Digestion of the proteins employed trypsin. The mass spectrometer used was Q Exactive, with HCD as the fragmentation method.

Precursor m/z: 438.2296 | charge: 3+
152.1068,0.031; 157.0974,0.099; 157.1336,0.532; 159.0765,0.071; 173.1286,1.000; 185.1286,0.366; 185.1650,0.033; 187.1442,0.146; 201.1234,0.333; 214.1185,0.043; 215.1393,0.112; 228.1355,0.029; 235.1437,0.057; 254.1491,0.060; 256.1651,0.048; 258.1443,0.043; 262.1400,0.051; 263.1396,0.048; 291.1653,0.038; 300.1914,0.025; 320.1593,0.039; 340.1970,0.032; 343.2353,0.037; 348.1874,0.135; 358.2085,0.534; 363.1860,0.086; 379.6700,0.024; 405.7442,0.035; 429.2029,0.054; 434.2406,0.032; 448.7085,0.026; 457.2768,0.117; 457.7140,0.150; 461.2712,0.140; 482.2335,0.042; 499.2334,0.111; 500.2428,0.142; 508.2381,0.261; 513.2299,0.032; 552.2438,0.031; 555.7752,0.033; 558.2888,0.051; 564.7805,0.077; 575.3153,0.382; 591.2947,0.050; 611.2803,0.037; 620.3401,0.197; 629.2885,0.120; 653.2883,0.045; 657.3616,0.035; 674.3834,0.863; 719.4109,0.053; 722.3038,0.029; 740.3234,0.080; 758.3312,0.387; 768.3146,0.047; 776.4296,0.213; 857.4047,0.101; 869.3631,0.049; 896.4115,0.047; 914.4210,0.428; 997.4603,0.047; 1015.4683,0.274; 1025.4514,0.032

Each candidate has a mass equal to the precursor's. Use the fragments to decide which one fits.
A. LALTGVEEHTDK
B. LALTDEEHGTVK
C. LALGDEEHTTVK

(A)
Matched b and y ions: 14 for A, 6 for B and 4 for C.

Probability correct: 0.99
Annotated peaks:
157.1336 → a2
914.4210 → y8
758.3312 → y6
185.1286 → b2
1015.4683 → y9
508.2381 → y9 2+
457.7140 → y8 2+
500.2428 → y4
629.2885 → y5
499.2334 → y9-H2O 2+
857.4047 → y7
363.1860 → y3
740.3234 → y6-H2O
564.7805 → y10 2+
429.2029 → y7 2+
262.1400 → y2
591.2947 → y11-H2O 2+
896.4115 → y8-H2O
997.4603 → y9-H2O
258.1443 → int TGV
482.2335 → y4-H2O
611.2803 → y5-H2O
555.7752 → y10-H2O 2+
448.7085 → y8-H2O 2+
379.6700 → y6 2+
Likely also present: VGVYVPGGK [z=2] - b2 157.0974, b3 256.1651, y4 358.2085, y5 457.2768, y6 620.3401, y7 719.4109, y8 776.4296